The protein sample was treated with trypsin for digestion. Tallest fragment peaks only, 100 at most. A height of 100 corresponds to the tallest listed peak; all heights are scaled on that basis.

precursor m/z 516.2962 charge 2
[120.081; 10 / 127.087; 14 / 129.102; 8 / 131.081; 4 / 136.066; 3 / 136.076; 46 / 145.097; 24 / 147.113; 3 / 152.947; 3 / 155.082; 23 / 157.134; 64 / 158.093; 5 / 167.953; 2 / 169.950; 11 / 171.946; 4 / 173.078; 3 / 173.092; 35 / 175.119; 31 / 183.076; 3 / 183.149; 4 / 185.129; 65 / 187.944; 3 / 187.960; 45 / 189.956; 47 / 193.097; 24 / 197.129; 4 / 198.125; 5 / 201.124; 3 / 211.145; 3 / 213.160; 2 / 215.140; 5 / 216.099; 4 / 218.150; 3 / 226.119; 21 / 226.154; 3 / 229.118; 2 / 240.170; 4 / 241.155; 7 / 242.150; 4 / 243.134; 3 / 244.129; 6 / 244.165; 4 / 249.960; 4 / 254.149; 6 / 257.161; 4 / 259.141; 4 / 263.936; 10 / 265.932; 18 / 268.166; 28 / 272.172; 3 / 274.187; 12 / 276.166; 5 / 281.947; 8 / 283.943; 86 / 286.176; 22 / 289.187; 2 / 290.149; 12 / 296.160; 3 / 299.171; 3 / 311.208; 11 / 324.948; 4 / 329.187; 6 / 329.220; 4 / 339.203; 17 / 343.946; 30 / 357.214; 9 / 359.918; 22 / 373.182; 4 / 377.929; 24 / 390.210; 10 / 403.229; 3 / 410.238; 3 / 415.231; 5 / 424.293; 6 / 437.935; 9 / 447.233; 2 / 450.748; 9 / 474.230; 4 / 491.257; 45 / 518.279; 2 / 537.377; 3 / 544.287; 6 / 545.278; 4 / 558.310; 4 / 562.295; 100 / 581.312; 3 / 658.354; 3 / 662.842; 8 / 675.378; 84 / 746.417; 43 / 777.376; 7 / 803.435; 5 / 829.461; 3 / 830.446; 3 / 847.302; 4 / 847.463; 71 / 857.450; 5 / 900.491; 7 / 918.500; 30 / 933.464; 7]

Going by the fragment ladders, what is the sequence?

Precursor m/z 516.2962 at 2+ works out to 1030.578 Da neutral mass.

The y series is read from the C-terminus and starts from water plus a proton (19.018):
y1 175.119: +156.101 = R
y2 276.166: +101.047 = T
y3 390.210: +114.044 = N
y4 491.257: +101.047 = T
y5 562.295: +71.038 = A
y6 675.378: +113.083 = L/I
y7 746.417: +71.039 = A
y8 847.463: +101.046 = T
y9 918.500: +71.037 = A
The last y ion falls 113.09 short of MH+, which corresponds to L/I

b series, read from the N-terminus, beginning at a proton (1.007):
b2 185.129: +184.122 = a gap consistent with A + L/I
b3 286.176: +101.047 = T
b4 357.214: +71.038 = A

The match is the peptide IATALATNTR. Its calculated mass is 1030.577 Da. Telling L from I takes more than these masses.

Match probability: 0.99
Fragment assignments: y5 (562.295); y6 (675.378); y8 (847.463); b2 (185.129); a2 (157.134); y4 (491.257); y7 (746.417); int(AT) (173.092); y1 (175.119); y9 (918.500); b3-H2O (268.166); int(AT-CO) (145.097); int(AT-H2O) (155.082); b3 (286.176); int(ATA-H2O) (226.119); b4-H2O (339.203); y3 (390.210); b4 (357.214); y9-H2O++ (450.748); y9-H2O (900.491); int(ATA) (244.129); y6-H2O++ (329.187); y5-H2O (544.287); y1-NH3 (158.093); y2 (276.166); y8-H2O++ (415.231); y3-NH3 (373.182); a4 (329.220); int(TN) (216.099); y2-NH3 (259.141); y4-NH3 (474.230); y6-NH3 (658.354); y8-H2O (829.461)